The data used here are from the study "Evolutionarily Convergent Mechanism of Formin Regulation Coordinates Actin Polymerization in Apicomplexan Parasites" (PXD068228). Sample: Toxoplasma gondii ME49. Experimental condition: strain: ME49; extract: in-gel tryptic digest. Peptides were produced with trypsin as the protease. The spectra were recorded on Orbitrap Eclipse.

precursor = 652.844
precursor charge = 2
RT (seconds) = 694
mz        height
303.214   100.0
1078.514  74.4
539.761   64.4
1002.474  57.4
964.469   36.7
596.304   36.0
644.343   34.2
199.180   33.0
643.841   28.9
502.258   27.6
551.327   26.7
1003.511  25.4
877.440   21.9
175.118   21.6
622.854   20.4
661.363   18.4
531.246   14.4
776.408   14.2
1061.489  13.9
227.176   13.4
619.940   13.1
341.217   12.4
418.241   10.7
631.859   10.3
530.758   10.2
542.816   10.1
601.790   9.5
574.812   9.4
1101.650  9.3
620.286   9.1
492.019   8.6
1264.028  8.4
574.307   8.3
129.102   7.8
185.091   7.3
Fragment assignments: 175.118 is y1; 199.180 is a2; 227.176 is b2; 303.214 is y2; 341.217 is b3; 418.241 is y3; 530.758 is y9-H2O 2+; 531.246 is y9-NH3 2+; 539.761 is y9 2+; 596.304 is y10 2+; 643.841 is precursor-H2O 2+; 644.343 is precursor-H2O 2+ 13C; 661.363 is y5; 877.440 is y7; 964.469 is y8; 1002.474 is b9; 1061.489 is y9-NH3; 1078.514 is y9
Candidate: LLNSTDKDDKR
Probability: 0.99
Modifications: none
Chemical formula: C53H93N17O21
Backbone bonds with an ion: 8 of 10
Taxon: Toxoplasma gondii
Observed mass: 1303.673 Da